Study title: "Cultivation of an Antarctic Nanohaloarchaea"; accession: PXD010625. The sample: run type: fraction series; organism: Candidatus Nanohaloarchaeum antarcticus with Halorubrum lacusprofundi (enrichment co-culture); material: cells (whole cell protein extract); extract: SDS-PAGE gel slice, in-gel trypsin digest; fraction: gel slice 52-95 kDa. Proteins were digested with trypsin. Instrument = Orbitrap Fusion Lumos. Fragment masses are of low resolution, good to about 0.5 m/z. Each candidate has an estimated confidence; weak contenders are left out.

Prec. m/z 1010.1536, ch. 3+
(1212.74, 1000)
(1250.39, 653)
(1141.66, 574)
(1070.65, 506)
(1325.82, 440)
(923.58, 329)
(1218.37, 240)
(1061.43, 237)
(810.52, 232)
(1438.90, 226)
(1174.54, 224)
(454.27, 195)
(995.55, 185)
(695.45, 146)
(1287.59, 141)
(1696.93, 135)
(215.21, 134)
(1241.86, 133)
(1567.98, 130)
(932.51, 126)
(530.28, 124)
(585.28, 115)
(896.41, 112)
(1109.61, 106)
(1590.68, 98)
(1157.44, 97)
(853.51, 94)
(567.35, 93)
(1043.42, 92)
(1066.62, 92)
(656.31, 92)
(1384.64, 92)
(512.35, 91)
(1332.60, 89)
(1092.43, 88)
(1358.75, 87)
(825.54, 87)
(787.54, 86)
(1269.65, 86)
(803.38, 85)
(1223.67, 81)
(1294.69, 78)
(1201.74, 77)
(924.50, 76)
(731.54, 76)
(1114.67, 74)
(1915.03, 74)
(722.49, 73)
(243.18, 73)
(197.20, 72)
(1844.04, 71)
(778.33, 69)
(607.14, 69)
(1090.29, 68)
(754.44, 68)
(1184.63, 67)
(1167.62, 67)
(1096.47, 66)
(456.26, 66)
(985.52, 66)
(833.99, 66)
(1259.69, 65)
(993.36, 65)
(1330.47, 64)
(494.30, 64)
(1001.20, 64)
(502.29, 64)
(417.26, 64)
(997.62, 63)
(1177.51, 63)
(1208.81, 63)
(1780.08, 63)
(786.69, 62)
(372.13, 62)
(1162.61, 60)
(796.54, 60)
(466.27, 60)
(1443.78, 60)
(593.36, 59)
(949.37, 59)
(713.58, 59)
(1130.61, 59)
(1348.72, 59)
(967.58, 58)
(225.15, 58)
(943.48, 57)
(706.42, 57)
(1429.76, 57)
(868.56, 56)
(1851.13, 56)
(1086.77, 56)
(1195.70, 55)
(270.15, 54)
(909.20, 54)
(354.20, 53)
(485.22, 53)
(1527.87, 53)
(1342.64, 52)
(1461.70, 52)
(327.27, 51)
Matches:
- EIEGTPNDEEAM(ox)EELIAAFLDQIHVAK, secure
Monoisotopic mass: 3027.4383 Da
Share of listed intensity explained: 54%
Bonds covered: 19 of 26
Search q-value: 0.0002
Stretches of unproven order: E1-I2, G4-T5, N7-E9, H24-K27
Annotated peaks: {"a2": 215.21, "b2-18": 225.15, "b2": 243.18, "b3-18": 354.20, "b3": 372.13, "y4": 454.27, "a5": 502.29, "b5-18": 512.35, "b5": 530.28, "y5": 567.35, "y6": 695.45, "b13-18^2": 722.49, "b13^2": 731.54, "y7": 810.52, "y8": 923.58, "y8 iso1": 924.50, "b9": 985.52, "y9": 1070.65, "b10-18": 1096.47, "y10": 1141.66, "y11-17": 1195.70, "y21^2": 1201.74, "y11": 1212.74, "y22^2": 1250.39, "y12": 1325.82, "b12": 1332.60, "y25-18^2": 1384.64, "y13": 1438.90, "b13": 1461.70, "y14": 1567.98, "b14": 1590.68, "y15": 1696.93, "y16": 1844.04, "y17": 1915.03}